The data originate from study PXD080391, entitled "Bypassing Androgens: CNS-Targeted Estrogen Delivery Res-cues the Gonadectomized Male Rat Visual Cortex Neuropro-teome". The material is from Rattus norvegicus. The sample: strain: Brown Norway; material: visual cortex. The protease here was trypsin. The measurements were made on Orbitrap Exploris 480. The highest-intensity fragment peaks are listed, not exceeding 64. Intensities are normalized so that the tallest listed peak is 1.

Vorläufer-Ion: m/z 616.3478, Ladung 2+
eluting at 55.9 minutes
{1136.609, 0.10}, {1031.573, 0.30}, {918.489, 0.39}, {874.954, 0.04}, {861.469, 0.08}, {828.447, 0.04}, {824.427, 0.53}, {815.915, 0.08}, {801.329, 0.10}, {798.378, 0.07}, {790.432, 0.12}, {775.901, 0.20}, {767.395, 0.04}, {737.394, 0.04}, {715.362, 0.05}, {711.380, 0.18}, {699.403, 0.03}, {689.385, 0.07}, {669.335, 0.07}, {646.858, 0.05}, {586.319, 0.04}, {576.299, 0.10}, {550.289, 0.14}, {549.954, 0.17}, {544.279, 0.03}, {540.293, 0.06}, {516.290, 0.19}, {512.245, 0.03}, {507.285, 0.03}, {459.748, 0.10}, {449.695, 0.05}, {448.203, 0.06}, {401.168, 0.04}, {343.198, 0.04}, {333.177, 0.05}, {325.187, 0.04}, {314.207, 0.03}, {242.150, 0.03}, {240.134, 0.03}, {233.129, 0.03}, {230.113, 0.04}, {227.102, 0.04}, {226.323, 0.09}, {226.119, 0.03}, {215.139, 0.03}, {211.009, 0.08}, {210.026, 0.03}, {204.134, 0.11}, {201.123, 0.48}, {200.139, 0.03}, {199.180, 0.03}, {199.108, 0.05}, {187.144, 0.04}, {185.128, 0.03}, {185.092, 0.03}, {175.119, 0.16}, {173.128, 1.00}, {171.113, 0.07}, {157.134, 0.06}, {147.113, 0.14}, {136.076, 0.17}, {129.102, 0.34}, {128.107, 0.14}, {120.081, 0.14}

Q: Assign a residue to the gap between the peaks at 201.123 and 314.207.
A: The residue matching the gap of 113.084 is leucine or isoleucine (L/I), residue mass 113.084.

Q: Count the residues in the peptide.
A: 12 residues.

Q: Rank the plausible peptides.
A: SILGATLKDEGK
Match confidence: 0.99

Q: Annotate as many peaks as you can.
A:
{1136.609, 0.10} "?", {1031.573, 0.30} "y10", {918.489, 0.39} "y9", {874.954, 0.04} "?", {861.469, 0.08} "y8", {828.447, 0.04} "?", {824.427, 0.53} "?", {815.915, 0.08} "?", {801.329, 0.10} "?", {798.378, 0.07} "?", {790.432, 0.12} "y7", {775.901, 0.20} "?", {767.395, 0.04} "?", {737.394, 0.04} "?", {715.362, 0.05} "?", {711.380, 0.18} "?", {699.403, 0.03} "?", {689.385, 0.07} "y6", {669.335, 0.07} "?", {646.858, 0.05} "?", {586.319, 0.04} "?", {576.299, 0.10} "y5", {550.289, 0.14} "?", {549.954, 0.17} "?", {544.279, 0.03} "?", {540.293, 0.06} "?", {516.290, 0.19} "y10++", {512.245, 0.03} "?", {507.285, 0.03} "y10-H2O++", {459.748, 0.10} "y9++", {449.695, 0.05} "?", {448.203, 0.06} "y4", {401.168, 0.04} "?", {343.198, 0.04} "internal LGAT", {333.177, 0.05} "y3", {325.187, 0.04} "?", {314.207, 0.03} "b3", {242.150, 0.03} "internal LGA", {240.134, 0.03} "?", {233.129, 0.03} "?", {230.113, 0.04} "internal GAT", {227.102, 0.04} "?", {226.323, 0.09} "?", {226.119, 0.03} "?", {215.139, 0.03} "internal TL", {211.009, 0.08} "?", {210.026, 0.03} "?", {204.134, 0.11} "y2", {201.123, 0.48} "b2", {200.139, 0.03} "?", {199.180, 0.03} "?", {199.108, 0.05} "?", {187.144, 0.04} "internal TL-CO", {185.128, 0.03} "?", {185.092, 0.03} "?", {175.119, 0.16} "?", {173.128, 1.00} "a2", {171.113, 0.07} "internal LG", {157.134, 0.06} "?", {147.113, 0.14} "y1", {136.076, 0.17} "?", {129.102, 0.34} "y1-H2O", {128.107, 0.14} "?", {120.081, 0.14} "?"

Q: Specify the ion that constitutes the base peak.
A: For m/z 173.128, the assignment is a2: the first 2 residues (SI), charge 1+, minus CO.

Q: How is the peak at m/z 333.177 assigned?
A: The identity of the m/z 333.177 peak is y3: the last 3 residues (EGK), charge 1+.